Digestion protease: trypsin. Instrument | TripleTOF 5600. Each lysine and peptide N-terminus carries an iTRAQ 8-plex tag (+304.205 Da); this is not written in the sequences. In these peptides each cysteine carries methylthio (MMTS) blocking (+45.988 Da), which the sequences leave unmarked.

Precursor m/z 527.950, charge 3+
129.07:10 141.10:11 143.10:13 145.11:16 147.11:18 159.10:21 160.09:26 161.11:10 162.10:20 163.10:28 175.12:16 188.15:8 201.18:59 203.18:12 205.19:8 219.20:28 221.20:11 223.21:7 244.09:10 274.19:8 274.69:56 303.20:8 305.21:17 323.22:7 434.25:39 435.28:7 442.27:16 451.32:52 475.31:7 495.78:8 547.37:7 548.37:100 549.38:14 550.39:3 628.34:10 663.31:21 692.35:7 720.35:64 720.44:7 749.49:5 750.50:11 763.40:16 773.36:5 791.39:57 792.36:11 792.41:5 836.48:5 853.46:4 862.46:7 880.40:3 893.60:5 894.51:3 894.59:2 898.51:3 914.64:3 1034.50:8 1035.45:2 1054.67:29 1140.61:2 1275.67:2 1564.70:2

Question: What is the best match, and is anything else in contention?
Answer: EGGDGAAGDPK (99%)

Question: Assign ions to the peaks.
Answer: 244.09 -> int. DGA; 274.69 -> y2 2+; 305.21 -> intact tag; 434.25 -> b1; 451.32 -> y1; 548.37 -> y2; 663.31 -> b4; 692.35 -> a5; 720.35 -> b5; 791.39 -> b6